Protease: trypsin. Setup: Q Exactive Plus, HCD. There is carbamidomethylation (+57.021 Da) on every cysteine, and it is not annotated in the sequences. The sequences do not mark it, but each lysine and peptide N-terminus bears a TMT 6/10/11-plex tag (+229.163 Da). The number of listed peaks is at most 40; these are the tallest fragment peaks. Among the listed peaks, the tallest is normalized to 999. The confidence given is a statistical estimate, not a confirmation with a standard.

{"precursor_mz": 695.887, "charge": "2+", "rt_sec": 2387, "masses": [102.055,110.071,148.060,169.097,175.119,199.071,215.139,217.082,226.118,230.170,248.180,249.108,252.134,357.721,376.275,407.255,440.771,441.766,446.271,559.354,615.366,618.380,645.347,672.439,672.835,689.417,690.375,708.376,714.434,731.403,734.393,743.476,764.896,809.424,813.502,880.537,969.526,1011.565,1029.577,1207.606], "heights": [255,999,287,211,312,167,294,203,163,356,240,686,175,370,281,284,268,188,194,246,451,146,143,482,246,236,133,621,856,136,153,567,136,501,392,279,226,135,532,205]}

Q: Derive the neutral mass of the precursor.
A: First m/z − 1.00728, then × 2: 1389.759 Da.

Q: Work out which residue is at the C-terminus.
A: E (glutamate).

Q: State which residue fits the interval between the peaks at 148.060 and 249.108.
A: A difference of 101.048 is observed; it matches threonine (T), residue mass 101.048.

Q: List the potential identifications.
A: TVGAGVVSEITE (confident)

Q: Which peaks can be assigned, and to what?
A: 102.055 immonium E, 148.060 y1, 230.170 whole tag, 249.108 y2, 615.366 b5, 714.434 b6, 813.502 b7, 1011.565 b9-H2O, 1029.577 b9

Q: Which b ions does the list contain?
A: b5, b6, b7 and b9.

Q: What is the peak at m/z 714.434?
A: The peak at m/z 714.434 belongs to b6, i.e. the first 6 residues (TVGAGV), charge 1+.

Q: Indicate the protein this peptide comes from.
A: Elongation factor Tu (tuf, A0ABX6NCX7), residues 386 to 397; the same sequence is also encoded elsewhere (other genes: 2).